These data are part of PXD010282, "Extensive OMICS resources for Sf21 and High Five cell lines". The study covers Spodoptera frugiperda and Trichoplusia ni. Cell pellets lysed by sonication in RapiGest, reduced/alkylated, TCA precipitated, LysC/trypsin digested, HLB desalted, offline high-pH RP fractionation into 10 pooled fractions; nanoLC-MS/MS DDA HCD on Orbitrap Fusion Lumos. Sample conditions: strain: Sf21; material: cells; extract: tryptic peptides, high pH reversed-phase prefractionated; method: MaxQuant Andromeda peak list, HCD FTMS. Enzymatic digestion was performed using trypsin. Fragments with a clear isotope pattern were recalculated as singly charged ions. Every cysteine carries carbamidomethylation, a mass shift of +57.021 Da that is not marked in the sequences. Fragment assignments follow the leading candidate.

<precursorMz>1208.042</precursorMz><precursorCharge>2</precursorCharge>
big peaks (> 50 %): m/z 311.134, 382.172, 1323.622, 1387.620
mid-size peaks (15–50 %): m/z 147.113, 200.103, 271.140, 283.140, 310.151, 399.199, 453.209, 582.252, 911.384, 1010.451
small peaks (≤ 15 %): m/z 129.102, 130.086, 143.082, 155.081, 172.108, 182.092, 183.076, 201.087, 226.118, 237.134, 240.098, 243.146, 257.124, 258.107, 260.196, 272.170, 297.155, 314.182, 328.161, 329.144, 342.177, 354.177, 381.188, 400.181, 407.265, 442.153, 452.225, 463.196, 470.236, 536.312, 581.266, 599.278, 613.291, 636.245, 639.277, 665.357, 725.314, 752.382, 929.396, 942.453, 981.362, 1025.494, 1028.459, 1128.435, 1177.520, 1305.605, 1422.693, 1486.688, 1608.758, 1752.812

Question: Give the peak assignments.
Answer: 147.113: y1 | 260.196: y2 | 407.265: y3 | 536.312: y4 | 752.382: y6 | 942.453: y7 | 1387.620: y11 | 1486.688: y12 | 200.103: b2 | 257.124: b3 | 328.161: b4 | 399.199: b5 | 470.236: b6 | 599.278: b7 | 929.396: b11 | 1028.459: b12 | 129.102: y1-H2O | 130.086: y1-NH3 | 1025.494: y8-CH4SO | 1323.622: y11-CH4SO | 1422.693: y12-CH4SO | 1608.758: y14-CH4SO | 1752.812: y16-CH4SO | 182.092: b2-H2O | 183.076: b2-NH3 | 240.098: b3-NH3 | 310.151: b4-H2O | 311.134: b4-NH3 | 381.188: b5-H2O | 382.172: b5-NH3 | 452.225: b6-H2O | 453.209: b6-NH3 | 581.266: b7-H2O | 582.252: b7-NH3 | 639.277: b8-NH3 | 725.314: b9-H2O | 911.384: b11-H2O | 1010.451: b12-H2O | 172.108: a2 | 143.082: int. AA | 201.087: int. AE | 258.107: int. AEG | 271.140: int. AGAA | 329.144: int. AAEG | 636.245: int. PSNM[+15.9949]W[+3.9949]

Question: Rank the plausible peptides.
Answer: QAGAAAEGSGEVPSNM[+15.9949]W[+3.9949]SEEFIK
Confidence: 0.85

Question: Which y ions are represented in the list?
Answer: y1, y2, y3, y4, y6, y7, y11 and y12.